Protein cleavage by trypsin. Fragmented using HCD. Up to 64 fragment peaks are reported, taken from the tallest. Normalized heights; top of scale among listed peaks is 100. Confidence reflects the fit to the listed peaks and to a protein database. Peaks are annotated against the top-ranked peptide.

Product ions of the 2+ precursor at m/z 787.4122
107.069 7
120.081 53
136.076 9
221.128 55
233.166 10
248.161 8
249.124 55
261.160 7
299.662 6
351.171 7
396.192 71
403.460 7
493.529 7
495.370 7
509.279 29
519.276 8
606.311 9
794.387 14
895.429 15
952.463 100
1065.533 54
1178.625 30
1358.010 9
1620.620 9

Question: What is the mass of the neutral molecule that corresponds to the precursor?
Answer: Taking the proton mass 1.00728 off the m/z and then multiplying by 2 gives 1572.810 Da.

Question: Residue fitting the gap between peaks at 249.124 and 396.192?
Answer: The residue mass of phenylalanine (F) is 147.068, which matches the gap of 147.068.

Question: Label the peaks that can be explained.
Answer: y_2 248.161, y_5 519.276, y_6 606.311, y_8 794.387, y_9 895.429, y_10 952.463, y_11 1065.533, y_12 1178.625, b_2 249.124, b_3 396.192, b_4 509.279, a_2 221.128, internal-FL-CO 233.166, internal-FL 261.160, immonium F 120.081

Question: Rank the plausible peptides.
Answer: {"TFFLLGTTSSAAETK": "almost certain"}

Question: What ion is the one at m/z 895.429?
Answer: Ion y_9 is the peak at m/z 895.429: the last 9 residues (TTSSAAETK), charge 1+.

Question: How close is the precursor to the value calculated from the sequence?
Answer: Referenced to the computed m/z of 787.4090, the error is +4.0 ppm.